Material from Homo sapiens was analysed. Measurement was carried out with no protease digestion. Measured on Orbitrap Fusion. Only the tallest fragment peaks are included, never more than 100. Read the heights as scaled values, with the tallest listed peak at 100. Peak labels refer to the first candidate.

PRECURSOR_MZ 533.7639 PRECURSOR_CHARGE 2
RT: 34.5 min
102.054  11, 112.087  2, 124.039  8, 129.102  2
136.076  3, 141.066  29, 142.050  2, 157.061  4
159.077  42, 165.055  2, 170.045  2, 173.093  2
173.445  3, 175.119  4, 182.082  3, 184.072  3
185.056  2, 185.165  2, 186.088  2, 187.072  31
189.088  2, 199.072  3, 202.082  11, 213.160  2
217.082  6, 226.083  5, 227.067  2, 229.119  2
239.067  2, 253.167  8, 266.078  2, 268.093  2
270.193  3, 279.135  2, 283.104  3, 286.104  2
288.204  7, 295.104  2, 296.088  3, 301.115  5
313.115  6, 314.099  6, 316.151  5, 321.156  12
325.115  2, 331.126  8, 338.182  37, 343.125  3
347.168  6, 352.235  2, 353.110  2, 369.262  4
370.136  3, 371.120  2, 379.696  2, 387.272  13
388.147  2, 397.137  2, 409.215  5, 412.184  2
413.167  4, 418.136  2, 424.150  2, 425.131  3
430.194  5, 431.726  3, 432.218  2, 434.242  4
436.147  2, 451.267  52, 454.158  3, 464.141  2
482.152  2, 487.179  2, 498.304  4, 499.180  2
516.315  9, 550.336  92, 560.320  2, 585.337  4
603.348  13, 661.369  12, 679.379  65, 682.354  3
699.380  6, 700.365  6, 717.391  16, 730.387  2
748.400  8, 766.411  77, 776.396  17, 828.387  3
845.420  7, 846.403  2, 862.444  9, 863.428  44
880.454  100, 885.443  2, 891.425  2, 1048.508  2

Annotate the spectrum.
182.082: y1
338.182: y2
451.267: y3
550.336: y4
679.379: y5
766.411: y6
880.454: y7
187.072: b2
301.115: b3
388.147: b4
885.443: b8
321.156: y2-NH3
434.242: y3-NH3
661.369: y5-H2O
748.400: y6-H2O
862.444: y7-H2O
863.428: y7-NH3
431.726: y7-H2O++
432.218: y7-NH3++
283.104: b3-H2O
370.136: b4-H2O
371.120: b4-NH3
499.180: b5-H2O
159.077: a2
184.072: internal-NS-H2O
185.165: internal-VI-CO
189.088: internal-SE-CO
199.072: internal-SE-H2O
202.082: internal-NS
213.160: internal-VI
217.082: internal-SE
229.119: internal-EV
270.193: internal-IR
313.115: internal-ENS-H2O
316.151: internal-SEV
331.126: internal-ENS
369.262: internal-VIR
430.194: internal-NSEV
498.304: internal-EVIR
102.054: imm E
112.087: imm R-NH3
136.076: imm Y

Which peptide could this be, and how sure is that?
#1 GENSEVIRY (confidence 99%)

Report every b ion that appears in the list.
b2, b3, b4 and b8.

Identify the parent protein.
Low-density lipoprotein receptor-related protein 2 (LRP2, P98164), residues 2265 to 2273.

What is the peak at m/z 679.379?
That peak, m/z 679.379, is y5: the last 5 residues (EVIRY), charge 1+.

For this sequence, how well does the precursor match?
The calculated value is m/z 533.7618, and the resulting error is +3.9 ppm.